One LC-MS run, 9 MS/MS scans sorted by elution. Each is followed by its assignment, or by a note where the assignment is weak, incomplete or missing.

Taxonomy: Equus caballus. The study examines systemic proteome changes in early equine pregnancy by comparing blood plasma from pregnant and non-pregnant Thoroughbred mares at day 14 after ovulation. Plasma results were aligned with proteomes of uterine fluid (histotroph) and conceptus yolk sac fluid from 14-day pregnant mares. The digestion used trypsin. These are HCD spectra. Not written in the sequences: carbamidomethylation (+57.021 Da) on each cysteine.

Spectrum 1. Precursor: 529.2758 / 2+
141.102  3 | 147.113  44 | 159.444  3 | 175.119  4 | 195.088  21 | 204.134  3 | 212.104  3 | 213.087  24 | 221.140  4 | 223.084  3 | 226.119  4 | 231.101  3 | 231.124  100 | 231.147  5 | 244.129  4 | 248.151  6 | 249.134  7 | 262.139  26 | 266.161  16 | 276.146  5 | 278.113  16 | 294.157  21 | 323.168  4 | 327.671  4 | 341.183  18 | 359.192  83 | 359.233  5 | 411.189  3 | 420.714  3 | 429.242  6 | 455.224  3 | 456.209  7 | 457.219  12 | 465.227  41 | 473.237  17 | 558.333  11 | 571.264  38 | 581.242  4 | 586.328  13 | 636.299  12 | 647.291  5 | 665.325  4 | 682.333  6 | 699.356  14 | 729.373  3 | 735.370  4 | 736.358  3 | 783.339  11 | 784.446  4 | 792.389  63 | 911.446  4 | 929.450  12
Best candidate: KHGVYNPDK (0.99)
Modifications: none | Elemental formula: C47H72N14O14 | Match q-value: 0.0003
Marked peaks: 147.113 [y1+], 262.139 [y2+], 359.192 [y3+], 473.237 [y4+], 636.299 [y5+], 735.370 [y6+], 792.389 [y7+], 929.450 [y8+], 465.227 [y8++], 266.161 [b2+], 699.356 [b6+], 911.446 [b8+], 244.129 [y2-H2O+], 341.183 [y3-H2O+], 455.224 [y4-H2O+], 456.209 [y4-NH3+], 248.151 [b2-H2O+], 249.134 [b2-NH3+], 682.333 [b6-NH3+], 195.088 [int HG], 212.104 [int NP], 213.087 [int PD], 278.113 [int YN], 294.157 [int HGV], 457.219 [int HGVY]

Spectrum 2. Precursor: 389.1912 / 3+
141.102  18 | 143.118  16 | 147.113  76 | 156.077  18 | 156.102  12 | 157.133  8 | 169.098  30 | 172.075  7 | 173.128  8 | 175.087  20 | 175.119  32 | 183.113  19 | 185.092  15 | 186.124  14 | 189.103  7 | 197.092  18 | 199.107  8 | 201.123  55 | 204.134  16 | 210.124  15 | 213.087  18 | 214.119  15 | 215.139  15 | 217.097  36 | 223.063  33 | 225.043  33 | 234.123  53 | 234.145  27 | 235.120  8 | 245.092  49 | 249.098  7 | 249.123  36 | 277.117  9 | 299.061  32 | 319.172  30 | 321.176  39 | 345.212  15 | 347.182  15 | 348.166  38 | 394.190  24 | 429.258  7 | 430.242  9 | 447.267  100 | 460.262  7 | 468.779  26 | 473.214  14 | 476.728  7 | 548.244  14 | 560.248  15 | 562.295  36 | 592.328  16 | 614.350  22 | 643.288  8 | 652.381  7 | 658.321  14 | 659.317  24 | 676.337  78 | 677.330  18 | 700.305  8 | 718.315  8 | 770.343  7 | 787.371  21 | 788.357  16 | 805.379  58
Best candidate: VNFENDSRGK (0.99)
Modifications: none | Elemental formula: C48H76N16O18 | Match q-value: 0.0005
Marked peaks: 147.113 [y1+], 204.134 [y2+], 447.267 [y4+], 562.295 [y5+], 676.337 [y6+], 805.379 [y7+], 476.728 [y8++], 214.119 [b2+], 429.258 [y4-H2O+], 430.242 [y4-NH3+], 658.321 [y6-H2O+], 659.317 [y6-NH3+], 787.371 [y7-H2O+], 788.357 [y7-NH3+], 394.190 [y7-H2O++], 197.092 [b2-NH3+], 186.124 [a2+]

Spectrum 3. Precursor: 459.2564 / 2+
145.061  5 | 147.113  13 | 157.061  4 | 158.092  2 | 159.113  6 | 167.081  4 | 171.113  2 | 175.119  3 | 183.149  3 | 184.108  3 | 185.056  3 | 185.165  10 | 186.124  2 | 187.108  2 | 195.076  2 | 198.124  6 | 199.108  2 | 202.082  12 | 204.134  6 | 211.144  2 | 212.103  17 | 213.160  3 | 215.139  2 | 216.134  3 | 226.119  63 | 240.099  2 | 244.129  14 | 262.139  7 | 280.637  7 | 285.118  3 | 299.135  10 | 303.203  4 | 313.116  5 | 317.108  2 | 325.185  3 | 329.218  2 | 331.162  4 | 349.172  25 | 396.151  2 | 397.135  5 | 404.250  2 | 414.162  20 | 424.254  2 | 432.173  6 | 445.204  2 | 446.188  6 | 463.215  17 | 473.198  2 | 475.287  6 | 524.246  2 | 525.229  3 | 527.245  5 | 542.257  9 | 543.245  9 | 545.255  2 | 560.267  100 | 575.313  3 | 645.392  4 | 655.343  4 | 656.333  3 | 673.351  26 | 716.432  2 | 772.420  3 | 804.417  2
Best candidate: SNAGIATVGK (0.90)
Modifications: none | Elemental formula: C38H68N12O14 | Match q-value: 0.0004
Marked peaks: 147.113 [y1+], 204.134 [y2+], 303.203 [y3+], 404.250 [y4+], 475.287 [y5+], 645.392 [y7+], 716.432 [y8+], 202.082 [b2+], 186.124 [y2-H2O+], 187.108 [y2-NH3+], 185.056 [b2-NH3+], 313.116 [b4-NH3+]
Likely co-fragmented peptide: GSVLPNSDK (2+), giving 145.061 [b2+], 244.129 [b3+], 262.139 [y2+], 349.172 [y3+], 463.215 [y4+], 560.267 [y5+], 655.343 [b7+], 673.351 [y6+], 772.420 [y7+]

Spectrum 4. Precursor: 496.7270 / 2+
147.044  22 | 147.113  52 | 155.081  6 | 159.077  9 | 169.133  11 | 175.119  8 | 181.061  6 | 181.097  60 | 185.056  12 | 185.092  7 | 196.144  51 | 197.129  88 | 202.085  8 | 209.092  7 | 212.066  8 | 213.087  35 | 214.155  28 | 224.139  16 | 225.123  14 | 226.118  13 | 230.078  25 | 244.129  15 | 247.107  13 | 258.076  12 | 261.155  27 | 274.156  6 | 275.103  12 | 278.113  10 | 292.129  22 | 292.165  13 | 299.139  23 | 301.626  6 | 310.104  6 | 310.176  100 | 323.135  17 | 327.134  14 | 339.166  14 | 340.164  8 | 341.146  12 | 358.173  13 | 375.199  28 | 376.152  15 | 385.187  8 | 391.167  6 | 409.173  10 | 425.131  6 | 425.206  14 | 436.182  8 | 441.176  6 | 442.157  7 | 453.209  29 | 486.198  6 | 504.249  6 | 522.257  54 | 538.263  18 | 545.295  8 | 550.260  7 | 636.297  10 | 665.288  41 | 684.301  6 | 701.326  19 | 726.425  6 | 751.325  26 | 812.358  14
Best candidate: YQYYNNK (0.99)
Modifications: none | Elemental formula: C46H61N11O14 | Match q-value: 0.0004
Marked peaks: 147.113 [y1+], 261.155 [y2+], 375.199 [y3+], 538.263 [y4+], 701.326 [y5+], 292.129 [b2+], 244.129 [y2-NH3+], 358.173 [y3-NH3+], 684.301 [y5-NH3+], 812.358 [y6-NH3+], 275.103 [b2-NH3+]
Likely co-fragmented peptide: QIDNPDYK (2+), giving 310.176 [y2+], 425.206 [y3+], 522.257 [y4+], 636.297 [y5+], 751.325 [y6+]

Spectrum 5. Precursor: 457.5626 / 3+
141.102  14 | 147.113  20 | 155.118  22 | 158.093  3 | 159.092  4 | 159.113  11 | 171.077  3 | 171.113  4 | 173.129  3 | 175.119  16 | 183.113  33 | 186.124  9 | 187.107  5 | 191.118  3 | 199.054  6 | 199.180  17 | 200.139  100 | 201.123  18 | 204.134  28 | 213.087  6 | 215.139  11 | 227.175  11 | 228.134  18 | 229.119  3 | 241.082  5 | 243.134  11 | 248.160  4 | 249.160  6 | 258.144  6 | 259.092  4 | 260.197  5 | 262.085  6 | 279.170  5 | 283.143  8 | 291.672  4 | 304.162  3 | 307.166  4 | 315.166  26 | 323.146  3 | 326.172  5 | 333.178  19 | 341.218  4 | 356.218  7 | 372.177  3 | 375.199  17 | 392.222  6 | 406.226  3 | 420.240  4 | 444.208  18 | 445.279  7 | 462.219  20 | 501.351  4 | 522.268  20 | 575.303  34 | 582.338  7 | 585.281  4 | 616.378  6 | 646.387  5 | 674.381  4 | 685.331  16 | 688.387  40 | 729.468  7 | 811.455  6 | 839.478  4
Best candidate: CEELSGLHGQLK (0.90)
Modifications: only the fixed ones | Elemental formula: C57H95N17O20S | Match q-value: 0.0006
Marked peaks: 147.113 [y1+], 260.197 [y2+], 445.279 [y4+], 582.338 [y5+], 291.672 [y5++], 839.478 [y8+], 420.240 [y8++], 262.085 [a2+]

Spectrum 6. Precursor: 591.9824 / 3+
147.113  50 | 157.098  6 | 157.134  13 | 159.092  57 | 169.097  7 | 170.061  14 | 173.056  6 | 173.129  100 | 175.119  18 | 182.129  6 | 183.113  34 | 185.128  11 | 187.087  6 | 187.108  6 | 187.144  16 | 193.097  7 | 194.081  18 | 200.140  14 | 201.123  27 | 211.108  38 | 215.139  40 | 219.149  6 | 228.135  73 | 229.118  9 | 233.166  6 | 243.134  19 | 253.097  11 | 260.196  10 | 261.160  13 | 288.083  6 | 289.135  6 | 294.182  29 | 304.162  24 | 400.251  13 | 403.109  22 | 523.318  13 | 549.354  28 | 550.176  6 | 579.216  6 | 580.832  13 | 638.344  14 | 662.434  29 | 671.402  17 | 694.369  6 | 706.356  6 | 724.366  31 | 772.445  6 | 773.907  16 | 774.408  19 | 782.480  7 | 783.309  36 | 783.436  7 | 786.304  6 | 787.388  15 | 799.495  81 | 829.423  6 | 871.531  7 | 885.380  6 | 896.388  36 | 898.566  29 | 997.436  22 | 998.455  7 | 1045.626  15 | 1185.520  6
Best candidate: VQVGDDDFVHIRVFK (0.99)
Modifications: none | Elemental formula: C81H124N22O23 | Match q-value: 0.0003
Marked peaks: 147.113 [y1+], 294.182 [y2+], 549.354 [y4+], 662.434 [y5+], 799.495 [y6+], 400.251 [y6++], 898.566 [y7+], 1045.626 [y8+], 523.318 [y8++], 580.832 [y9++], 638.344 [y10++], 724.366 [y12++], 773.907 [y13++], 228.135 [b2+], 782.480 [y6-NH3+], 829.423 [y14-NH3++], 211.108 [b2-NH3+], 200.140 [a2+], 157.098 [int VG], 173.056 [int GD], 288.083 [int GDD], 403.109 [int GDDD], 774.408 [y13++ isotope]

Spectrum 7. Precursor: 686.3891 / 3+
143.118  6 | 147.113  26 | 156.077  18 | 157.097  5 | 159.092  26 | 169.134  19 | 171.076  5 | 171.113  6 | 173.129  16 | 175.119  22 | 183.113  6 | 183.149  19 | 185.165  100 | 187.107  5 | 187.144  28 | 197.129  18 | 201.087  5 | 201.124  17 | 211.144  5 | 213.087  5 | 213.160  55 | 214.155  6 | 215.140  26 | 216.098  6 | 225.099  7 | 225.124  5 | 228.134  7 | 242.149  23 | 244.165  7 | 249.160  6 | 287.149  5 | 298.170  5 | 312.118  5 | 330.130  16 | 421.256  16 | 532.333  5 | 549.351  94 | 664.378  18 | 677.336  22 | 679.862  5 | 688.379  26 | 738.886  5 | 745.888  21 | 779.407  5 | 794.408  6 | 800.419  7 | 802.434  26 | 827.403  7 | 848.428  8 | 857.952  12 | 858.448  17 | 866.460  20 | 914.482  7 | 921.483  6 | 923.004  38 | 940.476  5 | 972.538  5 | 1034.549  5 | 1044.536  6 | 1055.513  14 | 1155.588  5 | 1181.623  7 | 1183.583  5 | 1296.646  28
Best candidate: IVLQIDNARLAADDFRVK (0.99)
Modifications: none | Elemental formula: C91H153N27O27 | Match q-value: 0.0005
Marked peaks: 147.113 [y1+], 549.351 [y4+], 664.378 [y5+], 779.407 [y6+], 921.483 [y8+], 688.379 [y12++], 745.888 [y13++], 802.434 [y14++], 866.460 [y15++], 923.004 [y16++], 972.538 [y17++], 213.160 [b2+], 679.862 [y12-NH3++], 857.952 [y15-NH3++], 914.482 [y16-NH3++], 185.165 [a2+], 214.155 [int LQ-CO], 242.149 [int LQ], 858.448 [y15-NH3++ isotope]

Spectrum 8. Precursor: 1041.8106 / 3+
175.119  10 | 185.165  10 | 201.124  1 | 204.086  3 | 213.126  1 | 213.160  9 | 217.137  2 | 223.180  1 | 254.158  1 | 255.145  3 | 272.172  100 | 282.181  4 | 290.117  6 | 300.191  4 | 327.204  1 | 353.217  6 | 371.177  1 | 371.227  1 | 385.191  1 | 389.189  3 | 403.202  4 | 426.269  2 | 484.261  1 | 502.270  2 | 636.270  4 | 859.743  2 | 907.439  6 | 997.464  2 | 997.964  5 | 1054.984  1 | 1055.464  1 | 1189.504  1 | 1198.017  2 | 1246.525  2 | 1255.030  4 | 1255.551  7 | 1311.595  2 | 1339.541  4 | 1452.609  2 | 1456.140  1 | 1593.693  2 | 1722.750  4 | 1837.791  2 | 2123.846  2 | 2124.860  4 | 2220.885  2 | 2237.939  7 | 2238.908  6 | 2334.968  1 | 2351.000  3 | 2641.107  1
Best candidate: VLSAMINGNDDNGVISGNWSGDYSGGRDPR (0.90)
Modifications: none | Elemental formula: C129H199N41O48S | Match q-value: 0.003
Marked peaks: 175.119 [y1+], 272.172 [y2+], 907.439 [y8+], 997.464 [y19++], 1054.984 [y20++], 1198.017 [y23++], 1255.030 [y24++], 1311.595 [y25++], 1456.140 [y28++], 213.160 [b2+], 300.191 [b3+], 371.227 [b4+], 502.270 [b5+], 255.145 [y2-NH3+], 1189.504 [y23-NH3++], 1246.525 [y24-NH3++], 282.181 [b3-H2O+], 353.217 [b4-H2O+], 484.261 [b5-H2O+], 185.165 [a2+], 201.124 [int LS], 290.117 [int SAM], 403.202 [int LSAM]

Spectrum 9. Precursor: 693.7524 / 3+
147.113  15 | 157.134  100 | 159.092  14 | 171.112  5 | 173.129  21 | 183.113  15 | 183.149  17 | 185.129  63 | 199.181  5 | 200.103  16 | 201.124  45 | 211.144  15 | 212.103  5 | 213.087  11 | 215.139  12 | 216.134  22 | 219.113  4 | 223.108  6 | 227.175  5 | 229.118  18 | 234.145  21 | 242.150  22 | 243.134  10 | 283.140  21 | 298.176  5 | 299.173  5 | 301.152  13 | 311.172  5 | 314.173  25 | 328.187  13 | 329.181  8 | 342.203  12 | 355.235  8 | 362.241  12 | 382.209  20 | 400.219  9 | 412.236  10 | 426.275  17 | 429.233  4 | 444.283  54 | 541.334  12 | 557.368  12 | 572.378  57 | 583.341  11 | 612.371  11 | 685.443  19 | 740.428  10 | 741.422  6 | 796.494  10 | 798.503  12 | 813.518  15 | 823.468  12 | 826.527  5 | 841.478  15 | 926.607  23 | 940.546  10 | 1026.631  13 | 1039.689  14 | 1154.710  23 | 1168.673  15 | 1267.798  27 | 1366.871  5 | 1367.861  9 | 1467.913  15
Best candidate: no confident match